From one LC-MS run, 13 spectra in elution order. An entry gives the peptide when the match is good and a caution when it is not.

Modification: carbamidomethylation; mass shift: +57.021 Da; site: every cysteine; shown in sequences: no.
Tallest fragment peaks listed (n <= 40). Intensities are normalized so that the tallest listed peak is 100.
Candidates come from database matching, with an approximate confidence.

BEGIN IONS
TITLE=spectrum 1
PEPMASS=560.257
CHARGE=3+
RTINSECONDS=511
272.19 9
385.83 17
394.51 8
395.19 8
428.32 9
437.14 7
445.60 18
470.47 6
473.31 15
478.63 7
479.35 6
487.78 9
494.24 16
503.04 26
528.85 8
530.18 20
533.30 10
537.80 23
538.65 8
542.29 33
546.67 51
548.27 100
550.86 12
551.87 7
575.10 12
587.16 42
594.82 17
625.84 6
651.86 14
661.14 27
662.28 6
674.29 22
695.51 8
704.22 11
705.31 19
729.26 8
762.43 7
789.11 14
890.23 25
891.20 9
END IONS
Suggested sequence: SNRPSYGQN(+0.98)SGGSNPR
Certainty: 0.90
Lower-ranked matches: SNRPSYGQ(+0.98)NSGGSNPR (0.10)
The fragments leave the site open.
Modifications: deamidation on N9 | Intensity explained: 65% | Protein's organism: Trichococcus patagoniensis
Ions assigned for the leading candidate:
b10^2	546.67
y6	587.16
b5	542.29
y13^2	661.14
b9^2	503.04
b8	890.23
b10-H2O^2	537.80
y7	674.29
y5	530.18
b6	705.31
b8^2	445.60
b12-H2O^2	594.82
b9-H2O^2	494.24
y4	473.31
y8	789.11
b11^2	575.10
b14^2	704.22
y10^2	487.78
b8 isotope	891.20
y2	272.19
y8^2	395.19
y10-H2O^2	478.63
b7	762.43

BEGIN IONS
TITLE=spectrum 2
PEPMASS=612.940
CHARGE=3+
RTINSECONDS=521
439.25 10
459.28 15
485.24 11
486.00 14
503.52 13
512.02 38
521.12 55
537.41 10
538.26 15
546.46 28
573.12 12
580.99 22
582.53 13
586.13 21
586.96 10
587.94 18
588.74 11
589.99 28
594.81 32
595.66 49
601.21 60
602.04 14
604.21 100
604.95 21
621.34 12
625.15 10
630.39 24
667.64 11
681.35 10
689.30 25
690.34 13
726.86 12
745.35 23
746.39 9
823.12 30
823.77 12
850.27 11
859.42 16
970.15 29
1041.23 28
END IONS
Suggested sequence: KAEMQDM(+15.99)QNS(+27.99)GNGQVR
Certainty: 0.35
Lower-ranked matches: anything else (0.65)
Ions assigned:
b10^2	604.21
b15-H2O^2	823.12
y12^2	689.30
y6	630.39
y7	745.35
y8	859.42
y4	459.28
b7	850.27
y7 isotope	746.39

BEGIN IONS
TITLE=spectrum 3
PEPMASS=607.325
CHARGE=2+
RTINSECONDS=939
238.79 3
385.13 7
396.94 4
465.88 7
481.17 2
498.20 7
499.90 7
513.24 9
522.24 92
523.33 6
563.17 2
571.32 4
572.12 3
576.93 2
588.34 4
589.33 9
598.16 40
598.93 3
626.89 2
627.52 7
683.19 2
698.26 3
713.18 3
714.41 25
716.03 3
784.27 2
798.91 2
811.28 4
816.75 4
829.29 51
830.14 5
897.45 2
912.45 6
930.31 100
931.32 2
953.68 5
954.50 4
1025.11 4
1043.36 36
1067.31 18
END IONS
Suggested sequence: AVITDSETHIK
Certainty: 0.99
Modifications: none | Intensity explained: 81% | Protein's organism: Trichococcus patagoniensis
Ions assigned:
y8	930.31
y9^2	522.24
y7	829.29
prec-H2O^2	598.16
y9	1043.36
y6	714.41
b10	1067.31
y9-H2O^2	513.24
b4	385.13
y4	498.20
y8-H2O	912.45
y7 isotope	830.14
y7-H2O	811.28
b7-H2O	698.26
y4-NH3	481.17
y8 isotope	931.32

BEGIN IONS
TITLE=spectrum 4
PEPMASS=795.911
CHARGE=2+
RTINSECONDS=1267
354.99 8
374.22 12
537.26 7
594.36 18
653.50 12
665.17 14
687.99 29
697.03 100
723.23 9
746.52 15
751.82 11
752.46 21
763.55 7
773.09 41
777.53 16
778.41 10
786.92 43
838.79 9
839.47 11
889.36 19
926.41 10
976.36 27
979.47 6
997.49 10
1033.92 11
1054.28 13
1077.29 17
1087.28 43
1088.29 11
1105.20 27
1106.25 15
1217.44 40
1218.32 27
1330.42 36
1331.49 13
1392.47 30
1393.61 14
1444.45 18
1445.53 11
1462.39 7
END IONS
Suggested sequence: VVSSIT(+27.99)SHSAGYLNK
Certainty: 0.65
Lower-ranked matches: VVSS(+27.99)ITSHSAGYLNK (0.10); VVSSITS(+27.99)HSAGYLNK (0.05); anything else (0.20)
The fragments leave the site open.
Protein's organism: Trichococcus patagoniensis
Ions assigned for the leading candidate:
y13^2	697.03
prec-H2O^2	786.92
b12	1217.44
b13	1330.42
y13	1392.47
y10	1105.20
y9	976.36
y7	752.46
y8	889.36
b14	1444.45
y5	594.36
y14^2	746.52
y10 isotope	1106.25
y6	665.17
y13 isotope	1393.61
b11	1054.28
b13 isotope	1331.49
y3	374.22
y12^2	653.50
b14 isotope	1445.53
b8	839.47
b9	926.41
b10	997.49
b4-H2O	354.99
y4	537.26
b10-H2O	979.47

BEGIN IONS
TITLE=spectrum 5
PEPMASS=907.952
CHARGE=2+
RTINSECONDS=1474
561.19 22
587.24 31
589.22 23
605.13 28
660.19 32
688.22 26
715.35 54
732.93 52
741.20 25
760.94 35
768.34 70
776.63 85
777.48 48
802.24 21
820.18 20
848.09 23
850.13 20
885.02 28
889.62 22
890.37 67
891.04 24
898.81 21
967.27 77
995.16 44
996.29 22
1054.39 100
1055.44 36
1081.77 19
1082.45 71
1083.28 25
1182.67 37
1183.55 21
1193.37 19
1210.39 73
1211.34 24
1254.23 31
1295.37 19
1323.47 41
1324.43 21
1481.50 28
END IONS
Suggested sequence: VYAGTLQSGS(+27.99)YVQNATK
Certainty: 0.55
Lower-ranked matches: VYAGTLQS(+27.99)GSYVQNATK (0.20); VYAGTLQSGSYVQNAT(+27.99)K (0.10); anything else (0.15)
The fragments leave the site open.
Protein's organism: Trichococcus patagoniensis
Ions assigned for the leading candidate:
y15^2	776.63
y11	1210.39
y10	1082.45
y9	995.16
y12	1323.47
y6	660.19
b6	605.13
y14	1481.50
y10 isotope	1083.28
y14^2	741.20
y11 isotope	1211.34
y9 isotope	996.29
y5	561.19
prec-H2O^2	898.81
b8-H2O	802.24
y12 isotope	1324.43
b8	820.18
y11-NH3	1193.37

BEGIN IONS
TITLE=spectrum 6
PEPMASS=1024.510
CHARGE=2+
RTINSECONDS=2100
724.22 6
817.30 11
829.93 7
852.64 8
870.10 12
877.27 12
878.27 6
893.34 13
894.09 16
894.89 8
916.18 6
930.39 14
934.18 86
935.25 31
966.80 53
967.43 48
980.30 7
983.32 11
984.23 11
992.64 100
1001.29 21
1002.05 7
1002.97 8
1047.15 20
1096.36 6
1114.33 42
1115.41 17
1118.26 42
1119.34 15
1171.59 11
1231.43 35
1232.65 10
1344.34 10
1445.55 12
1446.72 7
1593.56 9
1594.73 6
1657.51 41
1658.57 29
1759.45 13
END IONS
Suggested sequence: DFKPDTIIAIGGGS(+27.99)PM(+15.99)DAAK
Certainty: 0.80
Lower-ranked matches: anything else (0.20)
Ions assigned:
y10	934.18
y19^2	966.80
b10	1114.33
y12	1118.26
y17	1657.51
y13	1231.43
y10 isotope	935.25
y17 isotope	1658.57
b9	1001.29
y11	1047.15
b10 isotope	1115.41
y12 isotope	1119.34
b8	930.39
b17	1759.45
y18^2	893.34
y9	877.27
y15	1445.55
b9-NH3	984.23
b7	817.30
b9-H2O	983.32
b11	1171.59
y14	1344.34
y15 isotope	1446.72
y9 isotope	878.27
y10-H2O	916.18
b10-H2O	1096.36

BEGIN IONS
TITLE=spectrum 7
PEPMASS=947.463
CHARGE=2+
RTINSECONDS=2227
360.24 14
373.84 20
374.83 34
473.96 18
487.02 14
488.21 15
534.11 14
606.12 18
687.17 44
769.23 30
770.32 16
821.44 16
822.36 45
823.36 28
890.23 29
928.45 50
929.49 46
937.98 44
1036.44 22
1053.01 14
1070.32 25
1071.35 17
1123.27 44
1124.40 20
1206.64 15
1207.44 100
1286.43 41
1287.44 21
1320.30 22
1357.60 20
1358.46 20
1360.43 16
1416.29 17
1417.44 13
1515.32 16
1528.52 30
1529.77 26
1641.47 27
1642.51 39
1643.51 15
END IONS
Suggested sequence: LHIGNAYSTIACDVMAR as its M+2 isotope
Certainty: 0.65
Lower-ranked matches: LHIGN(+0.98)AYSTIACDVMAR as its M+1 isotope (0.30)
The 1 Da shift has two readings: isotope or deamidation.
Protein's organism: Trichococcus patagoniensis
Ions assigned for the leading candidate:
y7	822.36
y10	1123.27
y11	1286.43
b7	769.23
y14	1528.52
y16^2	890.23
y7 isotope	823.36
y15	1641.47
b10	1070.32
y9	1036.44
y11 isotope	1287.44
y12 isotope	1358.46
y12	1357.60
b6	606.12
b13	1416.29
b10 isotope	1071.35
b7 isotope	770.32
y15^2	821.44
b13 isotope	1417.44

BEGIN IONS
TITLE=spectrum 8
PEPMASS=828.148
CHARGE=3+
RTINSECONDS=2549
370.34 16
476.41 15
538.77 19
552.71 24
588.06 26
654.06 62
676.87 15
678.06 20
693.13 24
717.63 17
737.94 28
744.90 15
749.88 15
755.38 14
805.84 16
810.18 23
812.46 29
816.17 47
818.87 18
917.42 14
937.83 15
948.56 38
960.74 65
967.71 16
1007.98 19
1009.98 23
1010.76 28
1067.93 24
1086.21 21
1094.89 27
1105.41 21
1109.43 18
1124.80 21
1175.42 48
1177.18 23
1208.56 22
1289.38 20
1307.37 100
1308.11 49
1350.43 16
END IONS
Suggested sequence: KVAAPVGVVAGIIPTTNPTSTTIFK
Certainty: 0.70
Lower-ranked matches: anything else (0.30)
Ions assigned:
y12	1307.37
y12^2	654.06
b13	1175.42
b16^2	737.94
b23^2	1094.89
b13^2	588.06
y6-H2O or b15-H2O^2	678.06
y10	1109.43
b20^2	937.83

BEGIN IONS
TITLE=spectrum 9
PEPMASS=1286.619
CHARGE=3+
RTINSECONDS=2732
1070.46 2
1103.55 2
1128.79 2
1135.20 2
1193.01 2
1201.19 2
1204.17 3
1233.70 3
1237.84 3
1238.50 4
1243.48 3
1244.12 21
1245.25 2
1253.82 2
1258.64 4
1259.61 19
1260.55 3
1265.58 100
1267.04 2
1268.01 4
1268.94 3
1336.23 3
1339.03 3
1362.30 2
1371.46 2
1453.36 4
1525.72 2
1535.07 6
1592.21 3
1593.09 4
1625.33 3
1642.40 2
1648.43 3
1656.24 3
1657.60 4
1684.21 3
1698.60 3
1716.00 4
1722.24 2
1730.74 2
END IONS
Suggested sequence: ALTLFEDYTQEQVDHIVHEM(+15.99)ALAAM(+31.99)EQHMPLAK
Certainty: 0.20
Lower-ranked matches: ALTLFEDYTQEQVDHIVHEM(+15.99)ALAAMEQHM(+31.99)PLAK (0.15); anything else (0.65)
The fragments leave the site open.
Ions assigned for the leading candidate:
y22-H2O^2 or y22-NH3^2	1265.58
b21^2	1244.12
b29^2	1716.00
y11	1258.64
y27^2	1592.21
b23^2	1336.23
b19^2	1135.20

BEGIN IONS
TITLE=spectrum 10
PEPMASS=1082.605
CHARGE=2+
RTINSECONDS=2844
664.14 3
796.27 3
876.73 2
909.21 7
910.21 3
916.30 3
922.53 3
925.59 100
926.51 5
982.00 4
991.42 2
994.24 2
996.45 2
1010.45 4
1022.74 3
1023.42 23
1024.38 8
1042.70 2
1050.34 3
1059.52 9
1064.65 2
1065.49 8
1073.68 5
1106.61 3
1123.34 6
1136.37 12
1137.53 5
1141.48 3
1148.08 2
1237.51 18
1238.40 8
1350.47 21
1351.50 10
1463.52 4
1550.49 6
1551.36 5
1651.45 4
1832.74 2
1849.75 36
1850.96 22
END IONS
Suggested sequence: NSIPTTSILTITS(+27.99)NVVYGKK
Certainty: 0.75
Lower-ranked matches: NSIPTTSILTIT(+27.99)SNVVYGKK (0.05); anything else (0.20)
The fragments leave the site open.
Ions assigned for the leading candidate:
y17^2	925.59
y17	1849.75
y9	1023.42
y12	1350.47
y11	1237.51
y10	1136.37
y12 isotope	1351.50
y9 isotope	1024.38
y11 isotope	1238.40
b9-H2O	909.21
y14	1550.49
b11-H2O	1123.34
y14 isotope	1551.36
y10 isotope	1137.53
y18^2	982.00
y13	1463.52
b10-H2O	1010.45
b11	1141.48
b8-H2O	796.27
y16^2	876.73

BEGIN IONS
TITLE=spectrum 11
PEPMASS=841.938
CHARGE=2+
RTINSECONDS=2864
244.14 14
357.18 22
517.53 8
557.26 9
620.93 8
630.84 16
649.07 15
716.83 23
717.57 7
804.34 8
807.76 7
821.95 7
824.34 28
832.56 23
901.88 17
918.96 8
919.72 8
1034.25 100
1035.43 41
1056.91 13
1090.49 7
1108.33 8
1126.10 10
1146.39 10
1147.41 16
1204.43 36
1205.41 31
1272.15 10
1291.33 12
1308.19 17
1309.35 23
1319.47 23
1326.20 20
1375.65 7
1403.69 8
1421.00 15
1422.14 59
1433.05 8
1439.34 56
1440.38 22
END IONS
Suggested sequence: YSLDGIS(+27.99)NTFSIIPK
Certainty: 0.80
Lower-ranked matches: YSLDGISNT(+27.99)FSIIPK (0.05)
The fragments leave the site open.
Protein's organism: Trichococcus patagoniensis
Ions assigned for the leading candidate:
y9	1034.25
b13	1439.34
y9 isotope	1035.43
y11	1204.43
y11 isotope	1205.41
y12	1319.47
prec-H2O^2	832.56
b12-NH3	1309.35
y13^2	716.83
y3	357.18
b13 isotope	1440.38
b12	1326.20
y10	1147.41
b6	649.07
y2	244.14
b10	1126.10
y5	557.26
a6	620.93
y9^2	517.53
b10-H2O	1108.33

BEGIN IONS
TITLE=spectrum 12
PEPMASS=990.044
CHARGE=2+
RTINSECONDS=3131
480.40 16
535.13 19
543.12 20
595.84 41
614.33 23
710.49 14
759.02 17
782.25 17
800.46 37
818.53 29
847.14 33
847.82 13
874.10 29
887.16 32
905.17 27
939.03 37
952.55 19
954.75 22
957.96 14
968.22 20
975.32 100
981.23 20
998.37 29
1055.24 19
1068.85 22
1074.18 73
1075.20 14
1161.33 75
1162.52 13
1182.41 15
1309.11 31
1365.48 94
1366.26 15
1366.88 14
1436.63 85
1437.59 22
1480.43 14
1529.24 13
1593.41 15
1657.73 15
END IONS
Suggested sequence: TLATGVAGFSVTIDSLS(+27.99)AIK
Certainty: 0.15
Lower-ranked matches: TLATGVAGFSVTIDS(+27.99)LSAIK (0.15); anything else (0.70)
The fragments leave the site open.
Ions assigned for the leading candidate:
y9	975.32
y13	1365.48
y14	1436.63
y11	1161.33
y10	1074.18
y17^2	847.14
b10-H2O	887.16
y8	874.10
b10	905.17
b7	614.33
y14 isotope	1437.59
b6	543.12
y10 isotope	1075.20
y11 isotope	1162.52

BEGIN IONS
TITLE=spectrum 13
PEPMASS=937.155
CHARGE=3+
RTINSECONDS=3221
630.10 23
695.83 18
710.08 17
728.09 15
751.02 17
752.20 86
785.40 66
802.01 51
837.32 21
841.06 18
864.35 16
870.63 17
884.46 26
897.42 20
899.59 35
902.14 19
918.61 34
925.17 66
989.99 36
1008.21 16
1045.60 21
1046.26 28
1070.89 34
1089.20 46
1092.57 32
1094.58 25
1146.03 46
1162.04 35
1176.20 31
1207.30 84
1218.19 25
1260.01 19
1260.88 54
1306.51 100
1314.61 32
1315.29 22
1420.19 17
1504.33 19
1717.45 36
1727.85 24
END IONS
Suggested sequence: YPLADYALTPDVAIVDPQFVYS(+27.99)VPK
Certainty: 0.35
Lower-ranked matches: anything else (0.65)
Ions assigned:
y11	1306.51
b14^2	752.20
y10	1207.30
b15^2	802.01
b16	1717.45
y9	1092.57
b21^2	1176.20
b19^2	1045.60
b13^2	695.83
y12^2	710.08
b9 or y18^2	1008.21

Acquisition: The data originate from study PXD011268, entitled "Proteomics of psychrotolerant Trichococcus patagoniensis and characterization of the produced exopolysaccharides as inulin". The specimen is from Trichococcus patagoniensis. Conditions of this sample: strain: DSM 18806T; material: cells; treatment: growth at 30 °C; extract: French press lysate, in-gel tryptic digest; fraction: gel slice a. The proteins underwent trypsin digestion. The fragmentation method was CID, and the measurements were made on LTQ Orbitrap. Fragment tolerance: 0.5 m/z.